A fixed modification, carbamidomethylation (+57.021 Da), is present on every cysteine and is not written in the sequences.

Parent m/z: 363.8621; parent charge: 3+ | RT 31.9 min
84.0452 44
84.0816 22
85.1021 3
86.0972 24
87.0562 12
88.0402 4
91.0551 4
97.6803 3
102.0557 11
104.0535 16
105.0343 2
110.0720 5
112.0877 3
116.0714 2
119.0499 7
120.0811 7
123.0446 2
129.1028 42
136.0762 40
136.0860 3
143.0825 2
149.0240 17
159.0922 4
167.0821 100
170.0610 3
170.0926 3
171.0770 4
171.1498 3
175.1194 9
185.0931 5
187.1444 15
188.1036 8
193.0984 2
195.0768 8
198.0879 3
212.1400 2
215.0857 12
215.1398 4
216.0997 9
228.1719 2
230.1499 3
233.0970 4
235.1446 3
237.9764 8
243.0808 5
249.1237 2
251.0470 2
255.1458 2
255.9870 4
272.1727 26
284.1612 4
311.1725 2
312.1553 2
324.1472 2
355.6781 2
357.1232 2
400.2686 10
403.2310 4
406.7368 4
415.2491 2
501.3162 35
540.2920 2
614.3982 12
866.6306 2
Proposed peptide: EMNTLTKPR
Reliability: 0.99
Also possible: n/a
Explained intensity: 39%; From protein: Uncharacterized protein (LtaPh_3008400, A0A640KT07); Protein positions: 140-148; Protein's organism: Leishmania tarentolae; Order not fixed by the main ion series: E1-M2, N3-T4
Peak labels:
84.0452  Imm-E-H2O
501.3162  y4
272.1727  y2
86.0972  Imm-L/I
84.0816  Imm-K-NH3
104.0535  Imm-M
614.3982  y5
87.0562  Imm-N
102.0557  a1
400.2686  y3
175.1194  y1
243.0808  b2-H2O
233.0970  a2
406.7368  y7-NH3++
112.0877  Imm-R-NH3
415.2491  y7++
255.1458  y2-NH3
357.1232  b3-H2O

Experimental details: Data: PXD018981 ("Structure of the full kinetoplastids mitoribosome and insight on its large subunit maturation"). The study's record names Leishmania tarentolae and Trypanosoma cruzi cruzi. For digestion, trypsin was used. MS/MS acquired on Q Exactive.